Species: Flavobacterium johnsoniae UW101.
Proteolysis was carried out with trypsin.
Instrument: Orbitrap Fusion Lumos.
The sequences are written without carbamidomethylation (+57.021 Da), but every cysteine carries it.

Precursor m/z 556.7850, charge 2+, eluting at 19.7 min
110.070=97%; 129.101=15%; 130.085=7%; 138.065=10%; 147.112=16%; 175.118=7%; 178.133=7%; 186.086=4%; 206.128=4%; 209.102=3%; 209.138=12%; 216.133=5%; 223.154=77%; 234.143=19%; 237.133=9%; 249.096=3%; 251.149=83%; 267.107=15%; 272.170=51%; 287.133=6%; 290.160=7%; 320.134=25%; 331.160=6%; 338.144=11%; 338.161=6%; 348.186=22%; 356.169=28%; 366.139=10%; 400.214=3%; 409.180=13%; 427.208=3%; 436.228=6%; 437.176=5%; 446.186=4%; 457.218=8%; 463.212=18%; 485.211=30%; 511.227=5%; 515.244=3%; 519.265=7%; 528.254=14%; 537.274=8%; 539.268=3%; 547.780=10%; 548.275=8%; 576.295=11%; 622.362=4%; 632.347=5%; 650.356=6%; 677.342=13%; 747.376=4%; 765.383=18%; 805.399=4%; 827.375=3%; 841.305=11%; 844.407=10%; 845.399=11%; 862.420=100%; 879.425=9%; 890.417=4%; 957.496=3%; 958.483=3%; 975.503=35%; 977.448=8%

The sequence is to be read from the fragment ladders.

Since the precursor at m/z 556.7850 has charge 2+, its neutral mass is 1111.555 Da.

y ladder, starting at 19.018 for water plus a proton, read from the C-terminus:
y1 147.112: +128.094 = K
y2 234.143: +87.031 = S
y3 348.186: +114.043 = N
y4 463.212: +115.026 = D
y5 576.295: +113.083 = L/I
y6 677.342: +101.047 = T
y7 805.399: +128.057 = Q
y8 862.420: +57.021 = G
y9 975.503: +113.083 = L/I
From the final y ion to the whole peptide (MH+): 137.06 = H

For the b series, read from the N-terminus and start from a proton (1.007):
b2 251.149: +250.142 = a gap that may be H + L/I (this step gives no order)
b4 436.228: +185.079 = a gap that may be A + N, or G + Q (this step gives no order)
b5 537.274: +101.046 = T
b6 650.356: +113.082 = L/I
b7 765.383: +115.027 = D
b8 879.425: +114.042 = N
Spacing between the final b ion and MH+ minus water: 215.13 = a gap that may be K + S (this step gives no order)

Matched to HLGQTLDNSK, 1111.562 Da calc. Caveat: nothing in these steps tells L from I.

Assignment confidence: 99%
Annotated peaks: [(147.112, "y1 +K"), (234.143, "y2 +S"), (348.186, "y3 +N"), (463.212, "y4 +D"), (576.295, "y5 +L"), (677.342, "y6 +T"), (805.399, "y7 +Q"), (862.420, "y8 +G"), (975.503, "y9 +L"), (251.149, "b2 +HL"), (436.228, "b4 +GQ"), (537.274, "b5 +T"), (650.356, "b6 +L"), (765.383, "b7 +D"), (879.425, "b8 +N"), (129.101, "y1-18"), (130.085, "y1-17"), (216.133, "y2-18"), (331.160, "y3-17"), (446.186, "y4-17"), (844.407, "y8-18"), (845.399, "y8-17"), (957.496, "y9-18"), (958.483, "y9-17"), (290.160, "b3-18"), (519.265, "b5-18"), (632.347, "b6-18"), (747.376, "b7-18"), (223.154, "a2"), (622.362, "a6"), (547.780, "precursor-18(2+)"), (548.275, "precursor-17(2+)"), (186.086, "GQ internal"), (287.133, "GQT internal"), (400.214, "LGQT internal"), (110.070, "immonium H")]